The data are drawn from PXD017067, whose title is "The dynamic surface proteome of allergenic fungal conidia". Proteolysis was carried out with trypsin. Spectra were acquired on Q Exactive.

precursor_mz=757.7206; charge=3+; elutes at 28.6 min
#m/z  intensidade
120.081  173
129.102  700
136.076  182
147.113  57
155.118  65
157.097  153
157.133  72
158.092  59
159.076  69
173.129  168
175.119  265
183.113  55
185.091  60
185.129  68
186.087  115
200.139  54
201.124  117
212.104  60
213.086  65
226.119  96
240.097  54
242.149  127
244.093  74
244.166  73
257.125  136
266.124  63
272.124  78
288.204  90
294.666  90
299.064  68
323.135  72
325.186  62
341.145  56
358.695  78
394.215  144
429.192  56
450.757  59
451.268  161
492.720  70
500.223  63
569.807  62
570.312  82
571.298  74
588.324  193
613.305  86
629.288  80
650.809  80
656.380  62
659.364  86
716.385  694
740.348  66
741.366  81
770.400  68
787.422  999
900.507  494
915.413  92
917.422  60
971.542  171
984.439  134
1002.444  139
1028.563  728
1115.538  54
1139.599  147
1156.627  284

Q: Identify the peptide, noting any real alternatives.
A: GVDNKDQSASIQGAIAGAHYIR
Conf.: 99%

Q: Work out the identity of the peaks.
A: 129.102: a2, 136.076: imm Y, 157.097: b2, 157.133: internal AI-CO, 158.092: y1-NH3, 159.076: internal SA, 173.129: internal SI-CO, 175.119: y1, 183.113: internal SI-H2O, 185.129: internal AI, 186.087: internal QG, 201.124: internal SI, 242.149: internal IQ, 244.093: internal DQ, 257.125: internal QGA, 266.124: internal GAH, 272.124: b3, 288.204: y2, 294.666: y4^2+, 358.695: y6^2+, 394.215: y7^2+, 450.757: y8^2+, 451.268: y3, 492.720: b10-H2O^2+, 570.312: y4-H2O, 571.298: y4-NH3, 588.324: y4, 629.288: b6, 650.809: b13^2+, 659.364: y5, 716.385: y6, 770.400: y7-NH3, 787.422: y7, 900.507: y8, 915.413: b9, 971.542: y9, 984.439: b10-H2O, 1002.444: b10, 1028.563: y10, 1115.538: b11, 1139.599: y11-NH3, 1156.627: y11

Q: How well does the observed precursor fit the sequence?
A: Computed m/z 757.7207, giving -0.2 ppm error.

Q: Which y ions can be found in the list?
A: y1, y2, y3, y4, y5, y6, y7, y8, y9, y10 and y11.

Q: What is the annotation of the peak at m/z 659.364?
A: The peak at m/z 659.364 is assigned to y5, which represents the last 5 residues (AHYIR), charge 1+.